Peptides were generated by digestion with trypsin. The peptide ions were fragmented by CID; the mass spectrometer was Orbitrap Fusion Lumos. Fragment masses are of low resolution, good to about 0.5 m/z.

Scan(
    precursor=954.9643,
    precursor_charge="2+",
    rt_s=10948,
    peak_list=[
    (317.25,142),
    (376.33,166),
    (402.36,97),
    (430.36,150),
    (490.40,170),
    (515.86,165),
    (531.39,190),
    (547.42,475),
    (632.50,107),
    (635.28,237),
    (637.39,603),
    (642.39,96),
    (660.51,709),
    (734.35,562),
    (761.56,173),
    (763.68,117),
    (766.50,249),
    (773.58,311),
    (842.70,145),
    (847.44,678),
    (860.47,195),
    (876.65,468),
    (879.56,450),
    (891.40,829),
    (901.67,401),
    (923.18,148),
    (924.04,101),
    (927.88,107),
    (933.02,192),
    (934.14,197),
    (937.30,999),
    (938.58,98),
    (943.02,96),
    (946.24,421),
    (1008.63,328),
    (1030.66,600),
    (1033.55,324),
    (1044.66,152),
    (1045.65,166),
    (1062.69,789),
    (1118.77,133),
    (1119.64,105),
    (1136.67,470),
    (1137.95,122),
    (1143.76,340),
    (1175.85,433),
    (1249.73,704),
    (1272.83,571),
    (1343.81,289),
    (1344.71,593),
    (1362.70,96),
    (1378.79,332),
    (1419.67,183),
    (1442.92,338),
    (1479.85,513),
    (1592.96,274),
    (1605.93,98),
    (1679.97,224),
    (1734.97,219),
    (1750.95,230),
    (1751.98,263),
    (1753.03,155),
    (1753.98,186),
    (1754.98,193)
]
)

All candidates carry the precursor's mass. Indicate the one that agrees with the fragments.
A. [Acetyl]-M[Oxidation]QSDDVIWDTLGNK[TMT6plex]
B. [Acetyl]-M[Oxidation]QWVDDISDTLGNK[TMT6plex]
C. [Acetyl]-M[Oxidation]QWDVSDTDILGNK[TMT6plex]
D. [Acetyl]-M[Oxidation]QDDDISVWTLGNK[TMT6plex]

Pick A, [Acetyl]-M[Oxidation]QSDDVIWDTLGNK[TMT6plex]. The number of matched b and y ions is 18 for A, 12 for B, 10 for C and 9 for D.

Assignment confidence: 0.99
Annotated peaks:
y1: 376.33
y2: 490.40
y3: 547.42
b5: 635.28
y4: 660.51
b6: 734.35
y5: 761.56
b7: 847.44
y13²⁺: 860.47
y6: 876.65
prec-H2O²⁺: 946.24
b8: 1033.55
y7-H2O: 1044.66
y7-NH3: 1045.65
y7: 1062.69
y8: 1175.85
b10: 1249.73
b11-H2O: 1344.71
b11: 1362.70
b12: 1419.67